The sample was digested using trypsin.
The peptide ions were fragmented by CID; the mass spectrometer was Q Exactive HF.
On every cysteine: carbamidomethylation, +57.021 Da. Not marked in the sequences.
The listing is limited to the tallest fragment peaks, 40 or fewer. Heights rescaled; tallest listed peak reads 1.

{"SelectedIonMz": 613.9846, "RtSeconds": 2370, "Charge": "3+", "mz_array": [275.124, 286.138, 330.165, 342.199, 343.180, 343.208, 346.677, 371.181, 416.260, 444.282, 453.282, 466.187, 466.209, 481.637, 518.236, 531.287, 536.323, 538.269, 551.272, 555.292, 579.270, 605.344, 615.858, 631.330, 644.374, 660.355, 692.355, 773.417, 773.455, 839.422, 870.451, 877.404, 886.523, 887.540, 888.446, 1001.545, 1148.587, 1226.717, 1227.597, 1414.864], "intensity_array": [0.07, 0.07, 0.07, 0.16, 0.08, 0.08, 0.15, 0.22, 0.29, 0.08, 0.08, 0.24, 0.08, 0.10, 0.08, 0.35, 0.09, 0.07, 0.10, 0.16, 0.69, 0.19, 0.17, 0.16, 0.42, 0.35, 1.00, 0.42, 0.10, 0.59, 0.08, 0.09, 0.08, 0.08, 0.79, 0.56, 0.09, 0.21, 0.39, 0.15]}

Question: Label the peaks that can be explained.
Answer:
b6	692.355
y8	888.446
b5	579.270
b7	839.422
y7	773.417
y6	644.374
y5	531.287
y4	416.260
b4	466.187
internal-PCILF	631.330
b6(2+)	346.677
a5	551.272
y10	1148.587

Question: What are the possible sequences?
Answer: HAPCILFIDEIDAIGR, 99%

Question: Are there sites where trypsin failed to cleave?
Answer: There are none.